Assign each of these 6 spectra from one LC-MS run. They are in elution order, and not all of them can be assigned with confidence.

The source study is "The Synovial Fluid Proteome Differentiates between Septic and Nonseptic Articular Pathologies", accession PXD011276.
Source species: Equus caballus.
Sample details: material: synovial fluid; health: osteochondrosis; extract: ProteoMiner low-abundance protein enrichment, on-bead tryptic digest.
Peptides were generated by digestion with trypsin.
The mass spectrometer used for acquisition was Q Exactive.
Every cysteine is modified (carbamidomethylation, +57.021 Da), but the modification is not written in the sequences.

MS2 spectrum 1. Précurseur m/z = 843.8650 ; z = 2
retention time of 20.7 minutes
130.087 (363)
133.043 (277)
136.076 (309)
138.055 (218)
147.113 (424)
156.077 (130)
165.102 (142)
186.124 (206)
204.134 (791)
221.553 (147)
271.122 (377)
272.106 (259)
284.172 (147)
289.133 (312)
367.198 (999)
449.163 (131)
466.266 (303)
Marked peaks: 147.113 [y(1)+]; 204.134 [y(2)+]; 367.198 [y(3)+]; 466.266 [y(4)+]; 289.133 [b(2)+]; 449.163 [b(3)+]; 130.087 [y(1)-NH3+]; 186.124 [y(2)-H2O+]; 271.122 [b(2)-H2O+]; 272.106 [b(2)-NH3+]; 133.043 [a(1)+]; 136.076 [imm. Y]
Shortlist: {"CKCDNSDGNGLVYGK": "90%"}
PTMs: only the fixed ones; Precursor error: +1.0 ppm; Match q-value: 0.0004; Source protein: Integrin beta-like protein 1 (ITGBL1, A0A9L0SZM1)

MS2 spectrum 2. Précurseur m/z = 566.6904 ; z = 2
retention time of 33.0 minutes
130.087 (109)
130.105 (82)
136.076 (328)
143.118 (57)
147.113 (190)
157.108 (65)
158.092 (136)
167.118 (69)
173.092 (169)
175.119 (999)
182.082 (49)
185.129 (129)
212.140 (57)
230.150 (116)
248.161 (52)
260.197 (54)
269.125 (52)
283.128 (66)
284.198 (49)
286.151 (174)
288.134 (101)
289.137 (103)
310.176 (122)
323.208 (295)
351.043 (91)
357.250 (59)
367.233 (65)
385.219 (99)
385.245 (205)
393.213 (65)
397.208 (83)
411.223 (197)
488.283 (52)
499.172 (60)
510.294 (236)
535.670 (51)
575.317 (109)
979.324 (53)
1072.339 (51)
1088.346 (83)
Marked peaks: no ion series assigned
Shortlist: no confident match

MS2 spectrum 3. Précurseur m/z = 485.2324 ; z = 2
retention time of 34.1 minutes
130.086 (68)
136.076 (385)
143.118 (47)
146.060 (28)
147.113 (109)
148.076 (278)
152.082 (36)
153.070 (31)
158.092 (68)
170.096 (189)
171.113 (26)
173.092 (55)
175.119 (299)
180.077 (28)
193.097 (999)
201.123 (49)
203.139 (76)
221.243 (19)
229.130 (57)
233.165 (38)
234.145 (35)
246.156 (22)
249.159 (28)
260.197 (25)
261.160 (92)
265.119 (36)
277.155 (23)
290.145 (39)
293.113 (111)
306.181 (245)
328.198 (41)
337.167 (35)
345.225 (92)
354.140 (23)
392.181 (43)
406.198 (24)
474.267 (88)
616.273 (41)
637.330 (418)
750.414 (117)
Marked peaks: no ion series assigned
Shortlist: no peptide assigned

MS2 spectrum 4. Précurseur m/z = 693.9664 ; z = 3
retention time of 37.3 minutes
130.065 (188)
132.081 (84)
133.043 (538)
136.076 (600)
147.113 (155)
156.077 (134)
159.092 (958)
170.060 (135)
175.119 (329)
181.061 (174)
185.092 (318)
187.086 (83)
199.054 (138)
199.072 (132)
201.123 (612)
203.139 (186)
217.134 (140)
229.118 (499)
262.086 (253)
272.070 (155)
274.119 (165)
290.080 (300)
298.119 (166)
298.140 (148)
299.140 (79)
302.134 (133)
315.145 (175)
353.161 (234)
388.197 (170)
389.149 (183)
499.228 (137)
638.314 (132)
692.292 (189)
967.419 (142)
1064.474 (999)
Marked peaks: 175.119 [y(1)+]; 692.292 [y(5)+]; 967.419 [y(7)+]; 1064.474 [y(8)+]; 229.118 [b(2)+]; 389.149 [b(3)+]; 201.123 [a(2)+]; 185.092 [internal-PS]; 262.086 [internal-EC-CO]; 272.070 [internal-EC-H2O]; 274.119 [internal-SW]; 290.080 [internal-EC]; 315.145 [internal-WQ]; 499.228 [internal-PSWQ]; 133.043 [imm. C(cam)]; 136.076 [imm. Y]; 159.092 [imm. W]
Shortlist: {"VECEPSWQPFQGHCYR": "90%"}
PTMs: only the fixed ones; Precursor error: +2.2 ppm; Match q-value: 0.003; Source protein: C-type mannose receptor 2 (MRC2, F6SEM5)

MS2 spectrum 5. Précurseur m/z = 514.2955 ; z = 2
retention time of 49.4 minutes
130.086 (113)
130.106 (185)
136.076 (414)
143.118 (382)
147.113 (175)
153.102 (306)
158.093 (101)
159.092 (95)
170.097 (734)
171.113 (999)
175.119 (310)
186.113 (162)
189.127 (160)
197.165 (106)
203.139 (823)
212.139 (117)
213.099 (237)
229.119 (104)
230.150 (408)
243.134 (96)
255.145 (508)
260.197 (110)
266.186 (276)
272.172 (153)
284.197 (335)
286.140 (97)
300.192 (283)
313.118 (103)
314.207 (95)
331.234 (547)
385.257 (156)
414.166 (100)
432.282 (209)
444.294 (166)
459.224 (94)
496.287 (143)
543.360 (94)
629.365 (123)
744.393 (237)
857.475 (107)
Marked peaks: no ion series assigned
Shortlist: no peptide assigned

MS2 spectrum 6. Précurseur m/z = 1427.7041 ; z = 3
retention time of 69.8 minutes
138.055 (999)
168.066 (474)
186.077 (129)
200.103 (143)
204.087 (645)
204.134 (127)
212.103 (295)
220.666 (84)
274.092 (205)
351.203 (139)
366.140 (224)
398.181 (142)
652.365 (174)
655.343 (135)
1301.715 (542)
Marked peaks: 204.134 [y(2)+]; 351.203 [y(3)+]; 652.365 [y(6)+]; 1301.715 [y(12)+]; 200.103 [b(2)+]; 655.343 [b(7)-H2O+]; 398.181 [internal-PNW]
Shortlist: {"AQGTLTTPNWPESDYPPGISCSWHIIAPPDQVISLTFGK": "60%"}